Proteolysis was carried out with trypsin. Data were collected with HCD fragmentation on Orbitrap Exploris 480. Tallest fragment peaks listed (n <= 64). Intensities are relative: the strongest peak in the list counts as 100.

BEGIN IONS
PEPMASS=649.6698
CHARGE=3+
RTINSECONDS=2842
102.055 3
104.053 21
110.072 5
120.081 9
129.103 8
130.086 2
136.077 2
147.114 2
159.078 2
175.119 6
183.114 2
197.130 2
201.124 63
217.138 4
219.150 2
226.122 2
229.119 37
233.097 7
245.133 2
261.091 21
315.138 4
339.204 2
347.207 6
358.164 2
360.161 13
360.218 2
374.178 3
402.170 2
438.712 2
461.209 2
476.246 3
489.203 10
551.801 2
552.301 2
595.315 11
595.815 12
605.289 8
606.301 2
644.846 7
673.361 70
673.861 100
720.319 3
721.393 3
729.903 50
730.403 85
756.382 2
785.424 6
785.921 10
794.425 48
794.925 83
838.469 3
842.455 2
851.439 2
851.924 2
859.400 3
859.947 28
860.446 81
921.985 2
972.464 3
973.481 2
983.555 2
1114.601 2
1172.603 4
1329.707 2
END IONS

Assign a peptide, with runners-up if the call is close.
#1 DLMEIGVSLIRDEEATR [almost certain, 99%]

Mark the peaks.
y12^2 M+1 at 673.86, y13^2 M+1 at 730.40, y14^2 M+1 at 794.93, y12^2 at 673.36, a2 at 201.12, y13^2 at 729.90, y14^2 at 794.43, b2 at 229.12, y15^2 at 859.95, int(ME) at 261.09, immonium M at 104.05, b3 at 360.16, y10^2 M+1 at 595.82, y10^2 at 595.32, b4 at 489.20, y14-H2O^2 M+1 at 785.92, y5 at 605.29, y11^2 at 644.85, int(ME-CO) at 233.10, y14-H2O^2 at 785.42, y1 at 175.12, y3 at 347.21, y10-NH3 at 1172.60, int(LM-CO) at 217.14, y4 at 476.25, y6 at 720.32, immonium E at 102.06, y13-NH3^2 at 721.39, int(LME) at 374.18, y7-NH3 at 859.40, y15-NH3^2 at 851.44, y9^2 M+1 at 552.30, y7^2 at 438.71, y9^2 at 551.80, a4 at 461.21, int(LM) at 245.13

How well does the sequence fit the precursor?
Against the calculated m/z of 649.6666, the error is +5.0 ppm.

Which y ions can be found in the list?
y1, y3, y4, y5, y6, y7, y9, y10, y11, y12, y13, y14 and y15.

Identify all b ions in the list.
b2, b3 and b4.

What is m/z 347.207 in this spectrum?
m/z 347.207 is due to y3, that is, the last 3 residues (ATR), charge 1+.